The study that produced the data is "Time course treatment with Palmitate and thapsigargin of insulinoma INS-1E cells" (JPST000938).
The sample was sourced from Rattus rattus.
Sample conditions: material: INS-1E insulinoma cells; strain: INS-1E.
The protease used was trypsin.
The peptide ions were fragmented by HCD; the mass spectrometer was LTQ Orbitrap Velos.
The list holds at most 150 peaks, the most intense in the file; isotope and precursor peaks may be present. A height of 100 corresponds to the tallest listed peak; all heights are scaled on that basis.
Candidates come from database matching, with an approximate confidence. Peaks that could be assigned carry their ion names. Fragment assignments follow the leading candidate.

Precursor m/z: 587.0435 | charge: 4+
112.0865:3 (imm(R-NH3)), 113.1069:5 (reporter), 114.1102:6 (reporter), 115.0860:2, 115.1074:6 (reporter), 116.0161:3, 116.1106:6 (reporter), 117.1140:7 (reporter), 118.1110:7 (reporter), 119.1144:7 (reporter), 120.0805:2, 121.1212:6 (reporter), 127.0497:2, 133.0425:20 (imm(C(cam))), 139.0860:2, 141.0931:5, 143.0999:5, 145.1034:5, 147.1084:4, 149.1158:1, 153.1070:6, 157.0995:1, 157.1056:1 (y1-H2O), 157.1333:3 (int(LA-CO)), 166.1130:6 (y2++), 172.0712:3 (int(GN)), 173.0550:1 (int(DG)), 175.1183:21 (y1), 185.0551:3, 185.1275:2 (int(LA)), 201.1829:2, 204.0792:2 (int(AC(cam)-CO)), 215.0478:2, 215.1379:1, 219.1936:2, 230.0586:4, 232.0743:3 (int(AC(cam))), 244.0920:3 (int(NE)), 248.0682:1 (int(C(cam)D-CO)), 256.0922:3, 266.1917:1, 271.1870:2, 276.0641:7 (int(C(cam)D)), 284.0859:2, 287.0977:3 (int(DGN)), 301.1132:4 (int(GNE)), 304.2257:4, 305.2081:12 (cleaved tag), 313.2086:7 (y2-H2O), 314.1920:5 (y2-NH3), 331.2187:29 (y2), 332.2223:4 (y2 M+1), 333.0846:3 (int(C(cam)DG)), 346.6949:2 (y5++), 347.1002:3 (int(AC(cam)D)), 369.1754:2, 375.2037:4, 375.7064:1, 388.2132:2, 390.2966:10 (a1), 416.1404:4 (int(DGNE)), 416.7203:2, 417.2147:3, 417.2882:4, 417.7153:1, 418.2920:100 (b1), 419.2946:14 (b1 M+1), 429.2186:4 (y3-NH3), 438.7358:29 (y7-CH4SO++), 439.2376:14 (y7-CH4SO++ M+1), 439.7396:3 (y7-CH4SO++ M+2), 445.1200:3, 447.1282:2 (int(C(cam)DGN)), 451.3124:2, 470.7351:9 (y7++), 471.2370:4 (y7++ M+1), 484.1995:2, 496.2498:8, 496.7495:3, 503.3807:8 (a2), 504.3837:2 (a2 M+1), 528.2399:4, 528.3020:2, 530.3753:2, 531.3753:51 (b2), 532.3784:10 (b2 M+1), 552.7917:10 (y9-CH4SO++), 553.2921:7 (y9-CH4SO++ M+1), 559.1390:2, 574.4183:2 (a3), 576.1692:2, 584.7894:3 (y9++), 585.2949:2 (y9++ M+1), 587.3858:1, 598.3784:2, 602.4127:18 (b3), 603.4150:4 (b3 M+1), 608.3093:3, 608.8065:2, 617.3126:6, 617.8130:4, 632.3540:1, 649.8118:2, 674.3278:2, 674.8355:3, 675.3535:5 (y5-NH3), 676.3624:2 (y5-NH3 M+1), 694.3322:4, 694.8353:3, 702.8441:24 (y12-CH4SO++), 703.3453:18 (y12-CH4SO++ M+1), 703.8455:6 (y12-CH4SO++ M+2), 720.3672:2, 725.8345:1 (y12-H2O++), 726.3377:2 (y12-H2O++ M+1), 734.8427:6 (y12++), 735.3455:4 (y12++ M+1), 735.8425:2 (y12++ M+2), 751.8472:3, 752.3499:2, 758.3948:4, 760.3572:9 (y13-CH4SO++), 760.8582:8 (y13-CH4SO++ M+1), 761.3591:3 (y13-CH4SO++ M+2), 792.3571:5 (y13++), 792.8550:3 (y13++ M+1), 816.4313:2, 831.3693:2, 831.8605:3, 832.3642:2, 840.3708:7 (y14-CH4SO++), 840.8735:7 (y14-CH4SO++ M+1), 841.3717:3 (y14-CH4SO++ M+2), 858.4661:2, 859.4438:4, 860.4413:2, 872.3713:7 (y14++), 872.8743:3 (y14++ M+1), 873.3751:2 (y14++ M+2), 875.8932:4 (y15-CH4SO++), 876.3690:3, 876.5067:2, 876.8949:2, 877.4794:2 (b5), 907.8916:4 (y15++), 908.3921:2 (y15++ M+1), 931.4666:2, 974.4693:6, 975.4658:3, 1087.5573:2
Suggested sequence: (itraq8)-LLAC(cam)DGNEIDTM(ox)FVDRR, confident
Modified residues: an iTRAQ 8-plex tag on the N-terminus, carbamidomethylation on C4 and oxidation on M12; Formula: C91[13C]7H161N28[15N]O33S2; Calculated monoisotopic mass: 2344.1458 Da; Precursor neutral mass: 2344.145 Da; Stretches of unproven order: G6-E8, I9-D10, T11-M12, F13-D15